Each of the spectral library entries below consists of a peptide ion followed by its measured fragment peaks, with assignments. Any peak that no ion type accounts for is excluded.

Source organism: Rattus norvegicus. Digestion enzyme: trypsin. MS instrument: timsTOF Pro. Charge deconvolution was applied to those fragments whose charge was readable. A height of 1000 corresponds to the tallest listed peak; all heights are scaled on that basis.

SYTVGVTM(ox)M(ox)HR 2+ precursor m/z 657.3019
312.180	241 = y2
334.136	288 = b3-H2O
352.145	117 = b3
481.728	229 = y8^2
482.232	253 = y8^2 M+1
606.244	143 = y4
643.294	240 = y5-CH4SO
707.284	572 = y5
799.383	1000 = y7-CH4SO
863.380	459 = y7
962.452	307 = y8
999.495	131 = y9-CH4SO
1063.495	550 = y9
1313.585	891 = precursor
Certainty: near certain